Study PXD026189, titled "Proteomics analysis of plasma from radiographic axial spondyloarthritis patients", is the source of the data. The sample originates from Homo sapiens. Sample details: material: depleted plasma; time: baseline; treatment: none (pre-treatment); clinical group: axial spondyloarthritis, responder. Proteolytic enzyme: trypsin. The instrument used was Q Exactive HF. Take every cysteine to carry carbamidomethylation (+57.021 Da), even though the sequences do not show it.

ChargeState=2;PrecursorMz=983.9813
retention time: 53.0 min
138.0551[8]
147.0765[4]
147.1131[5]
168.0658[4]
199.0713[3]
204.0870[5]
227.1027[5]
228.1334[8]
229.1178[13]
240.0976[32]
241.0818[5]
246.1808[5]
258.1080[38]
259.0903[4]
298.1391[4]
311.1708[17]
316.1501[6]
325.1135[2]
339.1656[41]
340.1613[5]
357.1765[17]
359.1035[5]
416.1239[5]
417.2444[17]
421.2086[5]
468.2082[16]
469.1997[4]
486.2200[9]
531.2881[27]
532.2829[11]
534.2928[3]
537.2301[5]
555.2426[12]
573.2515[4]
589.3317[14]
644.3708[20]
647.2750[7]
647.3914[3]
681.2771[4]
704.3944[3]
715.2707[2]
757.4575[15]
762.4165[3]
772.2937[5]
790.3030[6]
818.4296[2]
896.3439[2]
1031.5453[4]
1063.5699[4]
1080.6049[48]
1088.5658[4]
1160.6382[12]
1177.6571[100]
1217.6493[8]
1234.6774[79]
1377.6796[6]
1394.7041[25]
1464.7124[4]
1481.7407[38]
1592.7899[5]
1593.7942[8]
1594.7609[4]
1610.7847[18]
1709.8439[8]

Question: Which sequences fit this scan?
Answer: EQVQ(+0.98)SCGPPPELLNGNVK
ID confidence: 99%
Other possibilities: none close

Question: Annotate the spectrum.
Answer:
- y1, 147.1131
- int. PE, 227.1027
- int. QV, 228.1334
- int. VQ(+0.98), 229.1178
- b2-H2O, 240.0976
- b2-NH3, 241.0818
- y2, 246.1808
- b2, 258.1080
- int. VQ(+0.98)S-H2O, 298.1391
- int. VQ(+0.98)S, 316.1501
- b3-H2O, 339.1656
- b3, 357.1765
- y4, 417.2444
- int. PPPE, 421.2086
- b4-H2O, 468.2082
- b4, 486.2200
- y5, 531.2881
- int. PPPEL, 534.2928
- b5-H2O, 555.2426
- b5, 573.2515
- y11 2+, 589.3317
- y6, 644.3708
- b6-H2O, 715.2707
- y7, 757.4575
- b7-H2O, 772.2937
- b7, 790.3030
- y10-NH3, 1063.5699
- y10, 1080.6049
- y11-NH3, 1160.6382
- y11, 1177.6571
- y12-NH3, 1217.6493
- y12, 1234.6774
- y13-NH3, 1377.6796
- y13, 1394.7041
- y14-NH3, 1464.7124
- y14, 1481.7407
- y15, 1610.7847
- y16, 1709.8439